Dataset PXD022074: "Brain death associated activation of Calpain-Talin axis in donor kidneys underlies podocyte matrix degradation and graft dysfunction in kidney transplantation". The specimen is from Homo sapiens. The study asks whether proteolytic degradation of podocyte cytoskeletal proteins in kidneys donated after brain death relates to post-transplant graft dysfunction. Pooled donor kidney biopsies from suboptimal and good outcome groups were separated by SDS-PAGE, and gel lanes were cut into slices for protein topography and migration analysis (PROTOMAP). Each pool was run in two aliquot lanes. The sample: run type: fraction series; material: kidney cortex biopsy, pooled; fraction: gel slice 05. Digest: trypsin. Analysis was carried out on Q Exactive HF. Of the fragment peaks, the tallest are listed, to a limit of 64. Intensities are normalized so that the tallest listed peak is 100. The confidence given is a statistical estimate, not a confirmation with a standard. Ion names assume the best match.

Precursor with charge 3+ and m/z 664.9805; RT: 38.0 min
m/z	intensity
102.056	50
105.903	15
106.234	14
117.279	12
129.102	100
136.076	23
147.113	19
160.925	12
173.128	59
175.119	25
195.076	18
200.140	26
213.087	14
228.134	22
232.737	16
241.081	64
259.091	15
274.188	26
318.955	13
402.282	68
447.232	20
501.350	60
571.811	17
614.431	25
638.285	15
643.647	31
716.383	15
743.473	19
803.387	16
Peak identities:
- imm(E), 102.06
- y1, 175.12
- a2, 213.09
- b2, 241.08
- y2, 274.19
- y3, 402.28
- y4, 501.35
- y5, 614.43
- precursor-CH4SO(3+), 643.65
- y6, 743.47
Putative peptide: (pyro)-QEEEM(ox)M(ox)AKEEELVKVR (confidence 0.90)
Intensity explained: 46% | Backbone bonds with an ion: 7 of 15 | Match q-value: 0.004 | Stretches of unproven order: Q1-E2, E3-E10